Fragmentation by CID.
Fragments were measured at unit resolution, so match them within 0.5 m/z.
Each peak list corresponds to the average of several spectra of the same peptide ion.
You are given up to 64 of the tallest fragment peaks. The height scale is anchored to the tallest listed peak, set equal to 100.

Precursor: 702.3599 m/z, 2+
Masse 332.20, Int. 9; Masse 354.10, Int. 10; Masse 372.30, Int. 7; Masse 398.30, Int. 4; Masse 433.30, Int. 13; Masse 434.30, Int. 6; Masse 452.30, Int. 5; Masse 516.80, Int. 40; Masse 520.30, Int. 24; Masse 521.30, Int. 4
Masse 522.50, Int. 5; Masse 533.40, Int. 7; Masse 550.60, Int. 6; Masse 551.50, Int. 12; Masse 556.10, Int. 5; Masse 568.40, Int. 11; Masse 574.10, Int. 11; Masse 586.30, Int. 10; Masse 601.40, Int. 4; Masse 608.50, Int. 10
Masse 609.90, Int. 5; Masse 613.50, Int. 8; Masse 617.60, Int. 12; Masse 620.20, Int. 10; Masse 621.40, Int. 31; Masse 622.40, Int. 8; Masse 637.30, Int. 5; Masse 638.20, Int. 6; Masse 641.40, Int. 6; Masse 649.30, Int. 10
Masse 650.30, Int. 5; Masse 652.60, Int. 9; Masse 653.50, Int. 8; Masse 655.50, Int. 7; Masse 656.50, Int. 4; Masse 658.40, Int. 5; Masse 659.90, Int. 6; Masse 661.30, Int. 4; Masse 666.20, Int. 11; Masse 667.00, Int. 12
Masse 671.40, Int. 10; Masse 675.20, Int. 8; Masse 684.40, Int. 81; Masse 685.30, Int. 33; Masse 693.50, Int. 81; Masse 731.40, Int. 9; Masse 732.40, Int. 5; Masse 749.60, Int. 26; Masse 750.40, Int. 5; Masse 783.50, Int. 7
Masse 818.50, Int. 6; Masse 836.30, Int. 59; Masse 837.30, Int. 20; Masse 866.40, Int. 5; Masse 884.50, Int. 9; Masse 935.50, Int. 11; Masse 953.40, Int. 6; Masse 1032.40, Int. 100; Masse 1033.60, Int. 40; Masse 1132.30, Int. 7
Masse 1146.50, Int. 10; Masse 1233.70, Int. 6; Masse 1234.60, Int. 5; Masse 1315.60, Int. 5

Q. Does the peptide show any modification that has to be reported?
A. Negative.

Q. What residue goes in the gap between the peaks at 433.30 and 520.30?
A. With a residue mass of 87.03, serine (S) matches the gap of 87.00.

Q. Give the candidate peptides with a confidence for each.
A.
1) VASNPVSQTSTNAK	0.99

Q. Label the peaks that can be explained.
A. y10 at 1032.40 | prec-H2O++ at 693.50 | y8 at 836.30 | y10++ at 516.80 | y10 M+1 at 1033.60 | y6 at 621.40 | y7 at 749.60 | y5 at 520.30 | y8 M+1 at 837.30 | y4 at 433.30 | b6-NH3 at 551.50 | y12++ at 617.60 | b6 at 568.40 | y11++ at 574.10 | y9 at 935.50 | y11 at 1146.50 | b4-H2O at 354.10 | y12-H2O++ at 608.50 | y7-H2O at 731.40 | b9 at 884.50 | y3 at 332.20 | y6 M+1 at 622.40 | b7 at 655.50 | b8 at 783.50 | b4 at 372.30 | b7-NH3 at 638.20 | y12 at 1233.70 | y8-H2O at 818.50 | b10-H2O at 953.40 | y7 M+1 at 750.40 | y12 M+1 at 1234.60 | b9-H2O at 866.40 | b5-NH3 at 452.30 | b7-H2O at 637.30 | y5 M+1 at 521.30 | b7 M+1 at 656.50

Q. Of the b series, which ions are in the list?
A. b4, b6, b7, b8 and b9.

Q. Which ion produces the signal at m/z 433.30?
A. Assignment for m/z 433.30: y4, i.e. the last 4 residues (TNAK), charge 1+.

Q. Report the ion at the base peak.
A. The signal at m/z 1032.40 corresponds to y10, namely the last 10 residues (PVSQTSTNAK), charge 1+.

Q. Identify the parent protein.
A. GYF domain-containing protein mpd2 (mpd2, O36025), residues 707 to 720.